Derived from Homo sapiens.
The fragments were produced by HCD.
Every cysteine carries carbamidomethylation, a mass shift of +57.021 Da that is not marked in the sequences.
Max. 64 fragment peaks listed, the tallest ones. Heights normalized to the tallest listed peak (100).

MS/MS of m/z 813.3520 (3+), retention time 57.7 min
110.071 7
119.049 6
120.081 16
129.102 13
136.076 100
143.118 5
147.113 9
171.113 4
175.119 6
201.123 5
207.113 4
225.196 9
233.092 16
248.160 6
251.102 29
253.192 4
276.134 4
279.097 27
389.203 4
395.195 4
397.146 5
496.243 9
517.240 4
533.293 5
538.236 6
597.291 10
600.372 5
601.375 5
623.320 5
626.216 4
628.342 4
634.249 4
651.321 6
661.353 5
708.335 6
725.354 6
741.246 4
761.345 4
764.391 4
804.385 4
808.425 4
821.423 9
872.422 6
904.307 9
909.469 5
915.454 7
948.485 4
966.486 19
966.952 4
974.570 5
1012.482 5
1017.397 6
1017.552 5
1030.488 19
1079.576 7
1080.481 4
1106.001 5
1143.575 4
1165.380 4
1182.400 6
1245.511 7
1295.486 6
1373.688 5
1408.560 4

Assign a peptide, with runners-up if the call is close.
YDYDNDGSHDLIGTFQTTM[Oxidation]TK
Conf.: 99%
Next best: none close

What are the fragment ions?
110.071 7 immonium H
119.049 6 ?
120.081 16 immonium F
129.102 13 y1-H2O
136.076 100 immonium Y
143.118 5 int IG-CO
147.113 9 y1
171.113 4 int IG
175.119 6 ?
201.123 5 ?
207.113 4 ?
225.196 9 ?
233.092 16 ?
248.160 6 y2
251.102 29 a2
253.192 4 ?
276.134 4 int FQ
279.097 27 b2
389.203 4 ?
395.195 4 y3
397.146 5 int DGSH
496.243 9 y4
517.240 4 ?
533.293 5 y5-CH4SO
538.236 6 ?
597.291 10 y5
600.372 5 ?
601.375 5 ?
623.320 5 ?
626.216 4 ?
628.342 4 ?
634.249 4 ?
651.321 6 ?
661.353 5 y6-CH4SO
708.335 6 ?
725.354 6 y6
741.246 4 ?
761.345 4 ?
764.391 4 ?
804.385 4 ?
808.425 4 y7-CH4SO
821.423 9 ?
872.422 6 y7
904.307 9 ?
909.469 5 y8-CH4SO
915.454 7 ?
948.485 4 ?
966.486 19 y9-CH4SO
966.952 4 ?
974.570 5 ?
1012.482 5 y9-H2O
1017.397 6 ?
1017.552 5 ?
1030.488 19 y9
1079.576 7 y10-CH4SO
1080.481 4 y19^2
1106.001 5 ?
1143.575 4 y10
1165.380 4 b10-NH3
1182.400 6 b10
1245.511 7 ?
1295.486 6 b11
1373.688 5 ?
1408.560 4 b12

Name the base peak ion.
m/z 136.076 is assigned as immonium Y, that is, the immonium ion of tyrosine.

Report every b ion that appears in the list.
b2, b10, b11 and b12.

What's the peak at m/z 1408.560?
The identity of the m/z 1408.560 peak is b12: the first 12 residues (YDYDNDGSHDLI), charge 1+.